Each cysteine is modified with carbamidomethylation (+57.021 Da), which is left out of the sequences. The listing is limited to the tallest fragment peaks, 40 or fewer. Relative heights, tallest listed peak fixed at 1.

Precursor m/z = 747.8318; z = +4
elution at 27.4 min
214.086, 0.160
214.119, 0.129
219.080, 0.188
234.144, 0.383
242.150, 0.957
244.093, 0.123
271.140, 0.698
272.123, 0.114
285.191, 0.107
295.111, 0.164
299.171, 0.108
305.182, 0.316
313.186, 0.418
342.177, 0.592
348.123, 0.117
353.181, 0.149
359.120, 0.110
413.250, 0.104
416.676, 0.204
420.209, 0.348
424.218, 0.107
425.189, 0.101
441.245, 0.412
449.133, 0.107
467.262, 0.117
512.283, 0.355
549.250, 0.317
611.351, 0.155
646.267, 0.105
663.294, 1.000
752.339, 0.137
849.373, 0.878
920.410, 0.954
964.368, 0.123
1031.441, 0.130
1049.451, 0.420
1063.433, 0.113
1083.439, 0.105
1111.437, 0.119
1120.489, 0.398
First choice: AVAAQAVNSDAKDM(+15.99)DAFM(+15.99)AEAWNEDASK [0.99]
Modified residues: oxidation on M14 and oxidation on M18 | Calculated mass: 2987.2913 Da | Mass error: +2.3 ppm | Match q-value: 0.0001 | From protein: Elongation factor Ts (tsf, C7GBS4) | Position in protein: 95-122 | Species: Roseburia intestinalis | Observed mass: 2987.298 Da | Order not shown by the fragments: A1-A3, N8-D15, A16-M18, S27-K28
Matched peaks: 214.119 int VN; 219.080 int M(+15.99)A; 234.144 y2; 242.150 b3; 244.093 int NE; 271.140 int AAQ; 272.123 int AEA; 285.191 a4; 295.111 int FM(+15.99); 299.171 int QAV; 305.182 y3; 313.186 b4; 342.177 int AAQA; 348.123 int M(+15.99)AE; 359.120 int NED; 413.250 a5; 416.676 y7-NH3^2+; 420.209 y4; 424.218 b5-NH3; 425.189 y7^2+; 441.245 b5; 449.133 int DM(+15.99)DA; 512.283 b6; 549.250 y5; 611.351 b7; 646.267 y6-NH3; 663.294 y6; 752.339 b15^2+; 849.373 y7; 920.410 y8; 1049.451 y9; 1120.489 y10

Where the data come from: Sample from Roseburia intestinalis L1-82. Proteins were cut into peptides with trypsin. Run on Q Exactive, fragmented with HCD.